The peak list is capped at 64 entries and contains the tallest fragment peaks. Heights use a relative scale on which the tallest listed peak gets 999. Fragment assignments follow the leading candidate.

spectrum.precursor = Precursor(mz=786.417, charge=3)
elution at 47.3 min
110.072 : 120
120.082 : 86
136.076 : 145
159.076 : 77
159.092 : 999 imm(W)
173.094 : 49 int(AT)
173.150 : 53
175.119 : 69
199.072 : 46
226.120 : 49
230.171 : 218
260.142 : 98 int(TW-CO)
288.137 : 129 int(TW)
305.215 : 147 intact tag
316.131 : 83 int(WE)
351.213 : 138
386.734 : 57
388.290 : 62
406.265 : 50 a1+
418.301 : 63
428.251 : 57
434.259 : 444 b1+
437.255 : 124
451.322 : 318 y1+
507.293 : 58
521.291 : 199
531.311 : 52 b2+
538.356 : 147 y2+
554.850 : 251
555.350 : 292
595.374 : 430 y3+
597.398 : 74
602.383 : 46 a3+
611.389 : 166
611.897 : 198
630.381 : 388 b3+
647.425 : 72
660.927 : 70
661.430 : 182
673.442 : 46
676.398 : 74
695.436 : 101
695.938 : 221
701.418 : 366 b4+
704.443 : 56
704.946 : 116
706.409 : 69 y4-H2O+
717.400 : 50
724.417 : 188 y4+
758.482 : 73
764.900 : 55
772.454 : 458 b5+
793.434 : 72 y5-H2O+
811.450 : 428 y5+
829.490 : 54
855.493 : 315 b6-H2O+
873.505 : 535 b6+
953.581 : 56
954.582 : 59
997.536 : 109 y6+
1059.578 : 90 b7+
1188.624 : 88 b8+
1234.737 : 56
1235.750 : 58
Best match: [TMTpro]-EPVAATWEATWSEGSK[TMTpro]
Match confidence: very strong
Formula: C94[13C]14H163N21[15N]4O33
Explained intensity: 60%
Bonds covered: 14 of 15
Measured neutral mass: 2356.229 Da
Residues whose order the peaks leave open: A9-T10

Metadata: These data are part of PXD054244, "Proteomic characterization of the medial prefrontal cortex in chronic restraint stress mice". Source organism: Mus musculus. Sample conditions: material: medial prefrontal cortex. Proteins were digested with trypsin. Data were collected on Orbitrap Fusion Lumos.